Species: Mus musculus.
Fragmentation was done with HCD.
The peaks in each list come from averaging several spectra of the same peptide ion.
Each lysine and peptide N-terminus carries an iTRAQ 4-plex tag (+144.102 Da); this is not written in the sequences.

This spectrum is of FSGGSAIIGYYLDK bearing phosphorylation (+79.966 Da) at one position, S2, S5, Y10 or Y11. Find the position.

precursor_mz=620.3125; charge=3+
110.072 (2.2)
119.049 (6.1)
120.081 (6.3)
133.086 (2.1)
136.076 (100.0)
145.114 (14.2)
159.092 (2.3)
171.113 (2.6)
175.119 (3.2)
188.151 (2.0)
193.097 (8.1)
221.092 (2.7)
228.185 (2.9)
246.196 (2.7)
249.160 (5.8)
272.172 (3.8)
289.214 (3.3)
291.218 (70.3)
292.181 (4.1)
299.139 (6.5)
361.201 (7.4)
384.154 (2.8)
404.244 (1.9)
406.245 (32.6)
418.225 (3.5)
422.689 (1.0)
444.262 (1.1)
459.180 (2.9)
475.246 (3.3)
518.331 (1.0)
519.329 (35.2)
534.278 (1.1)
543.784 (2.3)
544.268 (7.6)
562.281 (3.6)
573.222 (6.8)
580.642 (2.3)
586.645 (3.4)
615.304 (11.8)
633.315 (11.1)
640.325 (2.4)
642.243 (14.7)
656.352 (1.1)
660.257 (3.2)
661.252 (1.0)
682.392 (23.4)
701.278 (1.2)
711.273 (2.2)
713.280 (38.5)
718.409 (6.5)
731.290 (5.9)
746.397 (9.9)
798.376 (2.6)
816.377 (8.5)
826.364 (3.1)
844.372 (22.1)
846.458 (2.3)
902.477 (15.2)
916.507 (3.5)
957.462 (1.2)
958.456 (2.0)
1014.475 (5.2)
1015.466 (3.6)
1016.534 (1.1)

Ion(s) b2 at 459.180 and b4 at 573.222: match for S2, no match for S5. Compatible with b4 at 573.222, b7 at 844.372 and y6 at 902.477: S2. Not compatible: Y10. The signal assigned to y4 at 682.392, b7 at 844.372 and y6 at 902.477 is compatible with S2 and not with Y11. S2 is the modified position, so the peptide reads FS[Phospho]GGSAIIGYYLDK.

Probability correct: 0.99
Ion assignments: y1 291.218, y2 406.245, y3 519.329, y4 682.392, y6 902.477, b1 292.181, b2 459.180, b4 573.222, b5 660.257, b6 731.290, b7 844.372, b8 957.462, b9 1014.475, b2-H3PO4 361.201, b3-H3PO4 418.225, b4-H3PO4 475.246, b5-H3PO4 562.281, b5-H2O 642.243, b6-H3PO4 633.315, b6-H2O 713.280, b7-H3PO4 746.397, b7-H2O 826.364, b9-H3PO4 916.507, a7 816.377, internal-IG 171.113, internal-GY-CO 193.097, internal-GY 221.092, internal-GYY 384.154, immonium F 120.081, immonium Y 136.076, b5 isotope 661.252, b9 isotope 1015.466